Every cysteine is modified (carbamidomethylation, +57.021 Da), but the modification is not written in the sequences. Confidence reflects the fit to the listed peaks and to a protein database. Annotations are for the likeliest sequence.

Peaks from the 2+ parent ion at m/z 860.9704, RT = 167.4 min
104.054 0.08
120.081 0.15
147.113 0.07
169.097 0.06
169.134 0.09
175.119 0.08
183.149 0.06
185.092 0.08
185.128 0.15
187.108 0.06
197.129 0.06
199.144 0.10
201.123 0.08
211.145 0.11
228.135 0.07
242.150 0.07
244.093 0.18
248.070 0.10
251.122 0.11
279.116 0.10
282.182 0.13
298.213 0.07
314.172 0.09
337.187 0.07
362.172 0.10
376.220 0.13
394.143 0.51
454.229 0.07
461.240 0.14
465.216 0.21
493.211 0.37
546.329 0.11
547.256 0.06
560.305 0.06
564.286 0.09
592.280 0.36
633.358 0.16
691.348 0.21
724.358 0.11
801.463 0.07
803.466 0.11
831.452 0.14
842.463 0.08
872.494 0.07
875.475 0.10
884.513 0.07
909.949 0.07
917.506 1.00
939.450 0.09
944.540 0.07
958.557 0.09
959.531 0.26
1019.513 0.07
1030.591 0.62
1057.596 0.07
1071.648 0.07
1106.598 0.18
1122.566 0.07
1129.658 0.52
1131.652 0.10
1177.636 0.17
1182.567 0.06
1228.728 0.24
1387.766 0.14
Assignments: {"104.054": "immonium M", "120.081": "immonium F", "147.113": "y1", "199.144": "int(VV)", "201.123": "y2-17", "228.135": "int(IGG)", "251.122": "a2", "279.116": "b2", "298.213": "int(VVV)", "314.172": "int(DVV)", "362.172": "int(FDV)", "376.220": "y4", "394.143": "b3", "461.240": "int(FDVV)", "465.216": "a4", "493.211": "b4", "546.329": "y6", "564.286": "a5", "592.280": "b5", "633.358": "y7", "691.348": "b6", "803.466": "y9", "917.506": "y11", "1030.591": "y12", "1129.658": "y13", "1228.728": "y14"}
Top candidate: MFDVVVIGGGISGLSAAK
How sure: very strong
Theoretical neutral mass: 1719.9229 Da; Share of listed intensity explained: 61%; Cleavages seen: 11 of 17; Taxon: Homo sapiens; Stretches of unproven order: M1-F2, G10-I11, G13-L14, S15-A17

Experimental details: The specimen is from Homo sapiens. The sample: material: prostate tissue, FFPE radical prostatectomy; extract: whole cell protein extract, FASP digest; method: super-SILAC spike-in, SAX fractionation, Q Exactive. Precursors were fragmented using HCD.